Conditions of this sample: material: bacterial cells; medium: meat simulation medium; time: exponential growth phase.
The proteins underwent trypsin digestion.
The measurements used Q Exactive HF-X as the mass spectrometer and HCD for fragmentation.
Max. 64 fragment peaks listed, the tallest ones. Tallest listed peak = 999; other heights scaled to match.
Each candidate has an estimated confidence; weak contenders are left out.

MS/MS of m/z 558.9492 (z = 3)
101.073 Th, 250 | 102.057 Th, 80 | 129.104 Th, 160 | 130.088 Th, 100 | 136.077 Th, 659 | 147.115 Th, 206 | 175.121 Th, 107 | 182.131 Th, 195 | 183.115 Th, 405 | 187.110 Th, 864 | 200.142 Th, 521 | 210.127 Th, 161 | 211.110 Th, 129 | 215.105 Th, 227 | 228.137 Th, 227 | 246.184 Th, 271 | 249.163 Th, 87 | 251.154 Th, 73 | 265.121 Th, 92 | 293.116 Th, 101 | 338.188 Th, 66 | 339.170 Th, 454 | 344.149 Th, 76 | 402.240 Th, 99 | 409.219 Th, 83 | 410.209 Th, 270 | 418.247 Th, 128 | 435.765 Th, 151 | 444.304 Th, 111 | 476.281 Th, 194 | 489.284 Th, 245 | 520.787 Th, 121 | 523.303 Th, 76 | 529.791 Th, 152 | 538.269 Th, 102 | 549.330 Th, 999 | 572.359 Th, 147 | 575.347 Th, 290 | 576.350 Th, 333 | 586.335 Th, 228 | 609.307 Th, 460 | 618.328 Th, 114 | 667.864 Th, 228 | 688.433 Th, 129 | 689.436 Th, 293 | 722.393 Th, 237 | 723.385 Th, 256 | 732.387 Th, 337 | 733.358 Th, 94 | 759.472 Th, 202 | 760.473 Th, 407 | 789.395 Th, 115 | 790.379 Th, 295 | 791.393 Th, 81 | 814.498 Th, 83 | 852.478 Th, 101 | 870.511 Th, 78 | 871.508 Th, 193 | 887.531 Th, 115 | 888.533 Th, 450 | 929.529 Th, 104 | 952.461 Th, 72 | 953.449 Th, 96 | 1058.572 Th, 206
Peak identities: y1+ 175.12, y4+ 418.25, y5+ 489.28, y6+ 618.33, y7+ 733.36, y8+ 790.38, y9+ 953.45, b2+ 251.15, b5+ 538.27, b6+ 609.31, b7+ 722.39, a3+ 338.19, Imm-E 102.06, Imm-Y 136.08
Rank 1: HIDTAAIYGN(+0.98)EASVGR (confidence 98%)
PTMs: deamidation on N10
Molecular formula: C71H111N21O26
Calculated mass: 1673.8009 Da
Mass error: +14.8 ppm
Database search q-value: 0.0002
Observed mass: 1673.826 Da
Residues whose order the peaks leave open: H1-I2, D3-A5, S13-G15